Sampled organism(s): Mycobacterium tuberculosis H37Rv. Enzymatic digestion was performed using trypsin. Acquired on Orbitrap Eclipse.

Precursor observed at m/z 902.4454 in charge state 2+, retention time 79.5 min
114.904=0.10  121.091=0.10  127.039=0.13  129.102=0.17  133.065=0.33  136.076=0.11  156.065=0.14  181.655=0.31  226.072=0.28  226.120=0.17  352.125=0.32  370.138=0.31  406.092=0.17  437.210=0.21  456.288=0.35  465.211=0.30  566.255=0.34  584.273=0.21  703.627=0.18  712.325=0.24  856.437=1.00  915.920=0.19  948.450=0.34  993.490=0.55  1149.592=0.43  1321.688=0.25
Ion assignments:
* 456.29 = y4
* 856.44 = y8
* 993.49 = y9 +H
* 1149.59 = y11 +GV
* 1321.69 = y13 +TA
* 370.14 = b4
* 584.27 = b6 +IT
* 712.33 = b8 +AG
* 948.45 = b10 +VH
* 352.13 = b4-H2O
* 465.21 = b5-H2O
* 566.26 = b6-H2O
Call: [Gln->pyro-Glu]-QGNSITAGVHPMGDLAPR [good, 90%]
PTMs: cyclisation to pyroglutamate on the N-terminus
Precursor error: +1.6 ppm
Matched intensity: 64%
Bonds covered: 8 of 17
Organism: Mycobacterium tuberculosis
Precursor neutral mass: 1802.876 Da